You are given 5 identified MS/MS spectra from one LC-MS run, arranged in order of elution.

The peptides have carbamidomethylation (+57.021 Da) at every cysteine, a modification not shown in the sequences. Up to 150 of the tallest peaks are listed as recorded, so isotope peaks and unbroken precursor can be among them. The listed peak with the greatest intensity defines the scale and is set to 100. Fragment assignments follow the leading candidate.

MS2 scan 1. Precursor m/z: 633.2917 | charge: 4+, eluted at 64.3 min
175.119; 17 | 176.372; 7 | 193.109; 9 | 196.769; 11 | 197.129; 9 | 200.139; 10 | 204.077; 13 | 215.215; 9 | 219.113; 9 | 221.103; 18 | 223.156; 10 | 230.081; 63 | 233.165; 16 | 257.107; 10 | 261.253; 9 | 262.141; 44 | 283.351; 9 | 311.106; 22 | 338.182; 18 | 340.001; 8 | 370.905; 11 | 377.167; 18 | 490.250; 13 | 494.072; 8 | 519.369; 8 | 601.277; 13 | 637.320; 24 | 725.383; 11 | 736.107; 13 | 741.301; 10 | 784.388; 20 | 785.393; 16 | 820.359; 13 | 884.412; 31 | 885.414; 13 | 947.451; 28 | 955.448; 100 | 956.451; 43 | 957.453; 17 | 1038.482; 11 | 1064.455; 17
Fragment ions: 262.141: y2; 947.451: y7; 637.320: y5; 784.388: y6; 221.103: b2-CH4SO; 377.167: y3; 1064.455: b9-NH3; 785.393: y6 13C; 490.250: y4; 257.107: a2; 741.301: b6
Interpretation: M[Oxidation]HNIDNPDKHDHIYFFLDDK
Estimated probability: 90%
Backbone bonds with an ion: 7 of 19

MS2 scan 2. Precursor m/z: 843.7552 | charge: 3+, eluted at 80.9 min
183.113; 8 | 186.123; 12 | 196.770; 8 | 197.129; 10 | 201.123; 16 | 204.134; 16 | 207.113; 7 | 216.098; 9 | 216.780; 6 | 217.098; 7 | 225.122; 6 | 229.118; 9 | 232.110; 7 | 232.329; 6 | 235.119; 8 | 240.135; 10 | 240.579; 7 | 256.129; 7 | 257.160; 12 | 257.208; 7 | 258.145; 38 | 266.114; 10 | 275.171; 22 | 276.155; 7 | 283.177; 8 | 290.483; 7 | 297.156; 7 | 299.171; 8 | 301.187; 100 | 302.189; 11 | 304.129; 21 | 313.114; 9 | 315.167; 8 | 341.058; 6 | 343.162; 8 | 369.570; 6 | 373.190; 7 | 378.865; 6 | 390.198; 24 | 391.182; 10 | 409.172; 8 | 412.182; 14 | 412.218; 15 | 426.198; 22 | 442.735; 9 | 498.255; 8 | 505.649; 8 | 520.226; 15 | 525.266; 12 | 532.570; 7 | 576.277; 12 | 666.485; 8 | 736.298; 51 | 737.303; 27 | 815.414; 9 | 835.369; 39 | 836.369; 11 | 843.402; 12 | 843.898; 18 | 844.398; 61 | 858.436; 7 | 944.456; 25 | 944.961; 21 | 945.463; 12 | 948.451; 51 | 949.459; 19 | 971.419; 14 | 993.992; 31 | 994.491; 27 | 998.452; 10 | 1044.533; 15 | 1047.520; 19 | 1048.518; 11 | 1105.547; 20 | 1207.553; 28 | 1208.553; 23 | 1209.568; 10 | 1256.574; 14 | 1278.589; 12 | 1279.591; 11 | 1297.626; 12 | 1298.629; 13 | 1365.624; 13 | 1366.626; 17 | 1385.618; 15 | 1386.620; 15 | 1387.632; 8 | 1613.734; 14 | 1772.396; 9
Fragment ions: 258.145: y2-NH3; 993.992: y17++; 994.491: y17++ 13C; 944.456: y16++; 390.198: y3; 426.198: b4-H2O; 275.171: y2; 944.961: y16++ 13C; 201.123: a2; 525.266: b5-H2O; 945.463: y16++ 13C2; 257.160: y2-H2O; 576.277: y4; 229.118: b2; 343.162: b3; 315.167: a3
Interpretation: LDNTVVGQTSWRPVSNQAWDQK
Estimated probability: 90%
Backbone bonds with an ion: 7 of 21

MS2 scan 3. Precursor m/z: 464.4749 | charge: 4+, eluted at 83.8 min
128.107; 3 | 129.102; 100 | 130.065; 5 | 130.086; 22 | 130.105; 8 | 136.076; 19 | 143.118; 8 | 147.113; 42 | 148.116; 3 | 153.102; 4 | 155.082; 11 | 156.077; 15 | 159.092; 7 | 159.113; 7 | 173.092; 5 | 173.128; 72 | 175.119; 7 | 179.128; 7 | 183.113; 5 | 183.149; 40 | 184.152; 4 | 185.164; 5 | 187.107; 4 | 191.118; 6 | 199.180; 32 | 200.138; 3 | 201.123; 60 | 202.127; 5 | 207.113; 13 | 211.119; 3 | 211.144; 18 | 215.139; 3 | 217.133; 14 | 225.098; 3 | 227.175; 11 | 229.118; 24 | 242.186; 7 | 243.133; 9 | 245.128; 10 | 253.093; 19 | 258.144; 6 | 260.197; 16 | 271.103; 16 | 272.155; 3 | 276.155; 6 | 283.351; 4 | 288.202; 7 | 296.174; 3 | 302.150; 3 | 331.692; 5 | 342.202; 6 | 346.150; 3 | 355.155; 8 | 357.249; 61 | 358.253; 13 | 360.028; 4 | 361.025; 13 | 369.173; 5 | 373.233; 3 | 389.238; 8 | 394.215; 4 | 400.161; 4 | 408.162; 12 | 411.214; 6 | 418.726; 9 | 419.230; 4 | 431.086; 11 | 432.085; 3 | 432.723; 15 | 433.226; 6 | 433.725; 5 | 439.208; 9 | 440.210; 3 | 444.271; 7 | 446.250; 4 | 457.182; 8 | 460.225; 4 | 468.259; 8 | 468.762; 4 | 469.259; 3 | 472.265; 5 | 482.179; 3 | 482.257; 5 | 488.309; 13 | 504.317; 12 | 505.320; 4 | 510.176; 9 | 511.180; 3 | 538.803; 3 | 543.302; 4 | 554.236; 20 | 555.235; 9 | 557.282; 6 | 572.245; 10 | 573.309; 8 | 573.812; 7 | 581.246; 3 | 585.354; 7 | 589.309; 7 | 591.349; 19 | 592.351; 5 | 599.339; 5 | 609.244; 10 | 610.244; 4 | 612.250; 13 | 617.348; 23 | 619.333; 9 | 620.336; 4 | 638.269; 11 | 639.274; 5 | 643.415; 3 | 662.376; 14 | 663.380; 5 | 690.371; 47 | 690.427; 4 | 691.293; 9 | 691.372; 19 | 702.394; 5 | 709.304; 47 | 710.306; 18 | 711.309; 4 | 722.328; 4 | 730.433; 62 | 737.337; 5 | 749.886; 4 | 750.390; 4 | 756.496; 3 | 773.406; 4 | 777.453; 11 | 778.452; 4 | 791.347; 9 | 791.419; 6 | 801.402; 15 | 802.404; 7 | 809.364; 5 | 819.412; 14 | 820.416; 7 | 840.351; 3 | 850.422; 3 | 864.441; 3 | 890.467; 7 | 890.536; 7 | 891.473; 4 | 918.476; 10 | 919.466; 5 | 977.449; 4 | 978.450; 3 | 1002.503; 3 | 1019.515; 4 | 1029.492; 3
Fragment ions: 201.123: a2; 709.304: y6; 229.118: b2; 253.093: y2-H2O; 710.306: y6 13C; 271.103: y2; 156.077: y1; 612.250: y5; 408.162: y3; 918.476: b8; 691.293: y6-H2O; 355.155: y6++; 202.127: a2 13C; 711.309: y6 13C2; 346.150: y6-H2O++; 840.351: y7
Interpretation: VEAFARPFPMPGFHDH
Estimated probability: 90%
Backbone bonds with an ion: 8 of 15 | Source protein: Serine hydroxymethyltransferase (SHMT2, E6ZF77)

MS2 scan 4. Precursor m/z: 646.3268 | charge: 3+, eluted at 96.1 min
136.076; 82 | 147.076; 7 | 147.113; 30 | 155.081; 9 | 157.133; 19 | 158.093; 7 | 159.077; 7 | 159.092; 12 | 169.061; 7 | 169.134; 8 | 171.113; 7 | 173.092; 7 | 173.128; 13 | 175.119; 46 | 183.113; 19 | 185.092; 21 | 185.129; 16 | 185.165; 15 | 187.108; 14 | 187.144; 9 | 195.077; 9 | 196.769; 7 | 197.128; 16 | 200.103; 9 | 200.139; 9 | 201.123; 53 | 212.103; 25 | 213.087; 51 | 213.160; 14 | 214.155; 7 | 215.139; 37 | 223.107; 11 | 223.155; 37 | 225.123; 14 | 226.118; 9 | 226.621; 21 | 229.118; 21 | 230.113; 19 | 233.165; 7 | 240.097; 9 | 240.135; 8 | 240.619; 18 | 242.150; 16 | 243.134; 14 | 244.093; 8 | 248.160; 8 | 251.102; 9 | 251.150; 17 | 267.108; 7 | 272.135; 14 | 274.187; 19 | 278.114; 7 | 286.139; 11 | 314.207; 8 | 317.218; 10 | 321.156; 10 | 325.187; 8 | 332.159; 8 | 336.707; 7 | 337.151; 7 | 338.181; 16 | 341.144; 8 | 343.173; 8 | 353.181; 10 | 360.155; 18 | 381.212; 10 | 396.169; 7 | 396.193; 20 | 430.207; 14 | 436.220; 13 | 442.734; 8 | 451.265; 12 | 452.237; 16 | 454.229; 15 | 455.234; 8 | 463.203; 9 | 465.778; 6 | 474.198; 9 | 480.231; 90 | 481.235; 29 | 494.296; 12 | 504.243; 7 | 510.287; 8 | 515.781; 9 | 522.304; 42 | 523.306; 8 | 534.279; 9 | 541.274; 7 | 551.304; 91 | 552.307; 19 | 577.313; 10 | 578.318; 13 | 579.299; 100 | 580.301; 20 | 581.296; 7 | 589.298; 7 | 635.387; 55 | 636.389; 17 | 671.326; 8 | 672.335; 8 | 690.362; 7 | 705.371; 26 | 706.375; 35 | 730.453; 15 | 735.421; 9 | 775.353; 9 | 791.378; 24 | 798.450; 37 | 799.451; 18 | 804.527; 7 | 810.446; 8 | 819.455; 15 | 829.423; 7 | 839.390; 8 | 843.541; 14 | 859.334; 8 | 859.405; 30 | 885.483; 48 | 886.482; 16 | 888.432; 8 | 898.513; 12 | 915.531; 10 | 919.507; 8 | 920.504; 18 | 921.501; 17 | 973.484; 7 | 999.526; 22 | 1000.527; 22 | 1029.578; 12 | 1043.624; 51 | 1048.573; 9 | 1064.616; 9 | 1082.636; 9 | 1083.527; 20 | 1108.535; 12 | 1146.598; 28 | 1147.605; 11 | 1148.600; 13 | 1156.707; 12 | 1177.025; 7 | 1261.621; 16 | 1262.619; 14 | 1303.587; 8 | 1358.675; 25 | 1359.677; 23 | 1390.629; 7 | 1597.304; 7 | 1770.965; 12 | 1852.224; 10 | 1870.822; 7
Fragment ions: 579.299: b5; 551.304: a5; 480.231: b4; 136.076: imm. Y; 635.387: y5; 885.483: y7; 175.119: y1; 522.304: y4; 798.450: y6; 481.235: b4 13C; 1146.598: y9; 1358.675: y11; 791.378: b7; 1359.677: y11 13C; 1000.527: y8 13C; 999.526: y8; 396.193: b7++; 580.301: b5 13C; 552.307: a5 13C; 360.155: PDF internal; 799.451: y6 13C; 240.619: b4++; 636.389: y5 13C; 338.181: y2; 452.237: a4; 886.482: y7 13C; 1261.621: y10; 1262.619: y10 13C; 272.135: b2; 1148.600: y9 13C2; 451.265: y3; 1147.605: y9 13C; 321.156: y2-NH3; 474.198: PDFN internal; 463.203: b4-NH3; 671.326: y11-NH3++; 523.306: y4 13C; 343.173: b3; 158.093: y1-NH3
Interpretation: RDAHVPDFNSYLALYR
Estimated probability: 99%
Backbone bonds with an ion: 14 of 15 | Source protein: Acetyl-coenzyme A synthetase, cytoplasmic (acss2l, A0A8C4IUQ1)

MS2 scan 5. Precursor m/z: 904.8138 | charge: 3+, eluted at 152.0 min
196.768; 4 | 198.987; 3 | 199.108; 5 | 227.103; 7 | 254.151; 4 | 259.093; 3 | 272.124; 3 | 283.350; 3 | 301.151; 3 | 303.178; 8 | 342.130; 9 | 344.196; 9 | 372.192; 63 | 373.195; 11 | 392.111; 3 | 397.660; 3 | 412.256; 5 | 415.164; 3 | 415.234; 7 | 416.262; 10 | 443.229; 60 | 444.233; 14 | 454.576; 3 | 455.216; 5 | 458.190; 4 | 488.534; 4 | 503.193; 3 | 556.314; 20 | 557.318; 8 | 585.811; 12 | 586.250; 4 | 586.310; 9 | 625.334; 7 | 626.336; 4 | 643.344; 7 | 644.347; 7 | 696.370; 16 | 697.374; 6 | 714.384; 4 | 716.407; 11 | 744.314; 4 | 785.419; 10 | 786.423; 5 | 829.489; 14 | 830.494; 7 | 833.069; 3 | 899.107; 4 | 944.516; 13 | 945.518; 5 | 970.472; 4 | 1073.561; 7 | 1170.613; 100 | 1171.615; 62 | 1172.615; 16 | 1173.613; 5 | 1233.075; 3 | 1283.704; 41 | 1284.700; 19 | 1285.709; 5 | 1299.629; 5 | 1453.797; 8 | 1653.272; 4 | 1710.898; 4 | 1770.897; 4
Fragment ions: 1170.613: y10; 372.192: b3-NH3; 1171.615: y10 13C; 443.229: b4-NH3; 1283.704: y11; 556.314: b5-NH3; 1284.700: y11 13C; 1172.615: y10 13C2; 444.233: b4-NH3 13C; 829.489: y7; 944.516: y8; 585.811: y10++; 716.407: y6; 373.195: b3-NH3 13C; 416.262: y3; 785.419: b8-NH3; 586.310: y10++ 13C; 342.130: PED internal; 1453.797: y13; 557.318: b5-NH3 13C; 303.178: y2; 1073.561: y9; 643.344: b6-NH3; 830.494: y7 13C; 227.103: PE internal; 1285.709: y11 13C2; 945.518: y8 13C; 1299.629: b13-NH3; 786.423: b8-NH3 13C; 455.216: LPED internal; 199.108: PE-CO internal; 412.256: QGIL internal; 1173.613: y10 13C3; 714.384: b7-NH3; 458.190: AEEQ internal; 1710.898: y15; 259.093: EE internal; 301.151: SNV internal; 272.124: AAE internal
Interpretation: QLFALSAAAEEQGILPEDLSNVIQR
Estimated probability: 90%
Backbone bonds with an ion: 10 of 24 | Source protein: Guanine nucleotide-binding protein G(i) subunit alpha-2 (LOC127371272, A0A8C4FFE8)

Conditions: Organism: Dicentrarchus labrax. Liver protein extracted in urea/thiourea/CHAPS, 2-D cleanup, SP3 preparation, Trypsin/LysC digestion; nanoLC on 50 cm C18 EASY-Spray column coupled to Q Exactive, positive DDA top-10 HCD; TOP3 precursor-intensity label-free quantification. Sample details: material: liver; time: 85 days of feeding. The protease here was trypsin. Acquisition was done on Q Exactive.